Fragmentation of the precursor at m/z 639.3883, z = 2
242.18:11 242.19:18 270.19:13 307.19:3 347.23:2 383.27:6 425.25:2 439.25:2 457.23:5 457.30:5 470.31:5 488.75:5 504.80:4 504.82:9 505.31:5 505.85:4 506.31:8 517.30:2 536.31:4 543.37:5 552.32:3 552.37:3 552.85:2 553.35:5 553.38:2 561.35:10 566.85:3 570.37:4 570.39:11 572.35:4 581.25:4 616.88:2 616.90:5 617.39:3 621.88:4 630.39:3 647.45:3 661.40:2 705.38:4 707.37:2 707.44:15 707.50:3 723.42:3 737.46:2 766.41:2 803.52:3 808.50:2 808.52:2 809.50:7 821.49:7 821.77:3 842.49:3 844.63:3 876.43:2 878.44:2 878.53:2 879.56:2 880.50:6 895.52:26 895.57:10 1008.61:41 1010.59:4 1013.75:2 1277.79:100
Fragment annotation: 1277.79 precursor; 1008.61 y9; 895.52 y8; 242.19 a2; 707.44 y6; 270.19 b2; 561.35 y10++; 821.49 b7; 383.27 b3; 553.35 y5-NH3; 504.80 y9++; 570.37 y5; 630.39 precursor-H2O++; 808.50 y7; 878.53 b8; 439.25 y8-H2O++
Possible identities:
  (+57.02)-VILSTHLGRPK (favoured)
Neutral mass: 1276.762 Da

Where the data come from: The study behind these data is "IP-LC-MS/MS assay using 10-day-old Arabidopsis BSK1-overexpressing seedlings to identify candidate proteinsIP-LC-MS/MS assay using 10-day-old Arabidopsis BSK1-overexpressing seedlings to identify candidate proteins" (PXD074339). This sample is of Arabidopsis thaliana origin. Sample details: material: seedlings; time: 10 days; extract: anti-GFP immunoprecipitation. The protein sample was treated with trypsin for digestion. Spectra were acquired by CID fragmentation; the instrument was timsTOF Pro.